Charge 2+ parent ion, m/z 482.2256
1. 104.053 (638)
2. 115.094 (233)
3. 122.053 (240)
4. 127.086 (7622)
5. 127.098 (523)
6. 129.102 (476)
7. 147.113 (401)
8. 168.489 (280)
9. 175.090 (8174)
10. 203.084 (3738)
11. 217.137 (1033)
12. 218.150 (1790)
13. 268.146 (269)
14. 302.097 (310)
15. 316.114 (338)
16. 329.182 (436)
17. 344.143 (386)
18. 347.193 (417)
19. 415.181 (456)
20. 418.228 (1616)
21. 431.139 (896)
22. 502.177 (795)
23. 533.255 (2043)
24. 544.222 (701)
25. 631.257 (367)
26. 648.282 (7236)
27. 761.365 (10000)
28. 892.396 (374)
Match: AMIDDAEAK - 99%
Modified residues: none
Calculated monoisotopic mass: 962.4379 Da
Precursor error: -1.3 ppm
Matched intensity: 77%
Bond coverage: 7 of 8
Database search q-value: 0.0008
Taxon: Eubacterium maltosivorans
Stretches of unproven order: A1-M2
Assigned peaks: imm. M (104.05); y1-H2O (129.10); y1 (147.11); a2 (175.09); b2 (203.08); y2 (218.15); int DDA (302.10); int DAE (316.11); y3-H2O (329.18); int IDD (344.14); y3 (347.19); int IDDA (415.18); y4 (418.23); int DDAE (431.14); y5 (533.26); y6-NH3 (631.26); y6 (648.28); y7 (761.37)

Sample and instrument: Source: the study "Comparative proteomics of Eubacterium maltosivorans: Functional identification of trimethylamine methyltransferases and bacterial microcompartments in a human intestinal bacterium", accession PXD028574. Sample source (organism): Eubacterium maltosivorans. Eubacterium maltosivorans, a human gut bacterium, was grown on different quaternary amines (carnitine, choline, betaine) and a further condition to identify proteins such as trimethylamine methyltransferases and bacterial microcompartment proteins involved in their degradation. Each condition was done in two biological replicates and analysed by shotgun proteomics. Conditions of this sample: material: cells; medium: basal medium with 2.5 g/L peptone and 2.5 g/L yeast extract; treatment: choline; dose: 20 mM; time: late exponential phase. Enzyme used for proteolysis: trypsin. Measured on Orbitrap Exploris 480 (HCD).